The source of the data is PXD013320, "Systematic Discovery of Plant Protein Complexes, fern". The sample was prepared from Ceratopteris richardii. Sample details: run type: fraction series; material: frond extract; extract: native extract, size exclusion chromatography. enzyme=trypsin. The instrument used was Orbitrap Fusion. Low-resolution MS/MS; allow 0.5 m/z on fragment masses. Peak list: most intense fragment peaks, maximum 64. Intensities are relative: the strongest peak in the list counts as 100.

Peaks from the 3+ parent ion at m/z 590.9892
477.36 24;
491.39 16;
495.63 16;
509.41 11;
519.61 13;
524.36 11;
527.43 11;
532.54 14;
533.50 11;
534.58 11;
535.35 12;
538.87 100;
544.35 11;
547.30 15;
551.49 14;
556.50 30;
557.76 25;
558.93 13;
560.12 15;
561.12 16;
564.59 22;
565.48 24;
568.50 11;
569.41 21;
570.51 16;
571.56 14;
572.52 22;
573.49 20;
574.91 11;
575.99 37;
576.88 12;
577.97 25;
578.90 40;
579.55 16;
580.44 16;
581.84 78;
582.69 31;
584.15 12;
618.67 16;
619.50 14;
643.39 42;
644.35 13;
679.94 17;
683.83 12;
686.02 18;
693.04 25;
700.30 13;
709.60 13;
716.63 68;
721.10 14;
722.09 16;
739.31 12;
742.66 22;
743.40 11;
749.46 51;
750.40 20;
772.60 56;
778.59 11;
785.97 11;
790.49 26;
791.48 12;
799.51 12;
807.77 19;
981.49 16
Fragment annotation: y6+ = 643.39; y7+ +F = 790.49; y8++ +Y = 477.36; y14++ = 772.60; b5+ = 535.35; b9+ = 981.49; b9++ = 491.39; b13++ = 686.02; b14++ +I = 742.66; y6+ M+1 = 644.35; y7+ M+1 = 791.48
Candidate: LNPPLPEGYFGNAIIR
Probability correct: 0.90
Elemental formula: C83H127N21O22
Monoisotopic mass: 1769.9465 Da
Explained intensity: 19%
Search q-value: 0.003
Protein: Uncharacterized protein (KP509_06G038300, A0A8T2UJI7)
Residues: 305-320
Species: Ceratopteris richardii
Observed mass: 1769.946 Da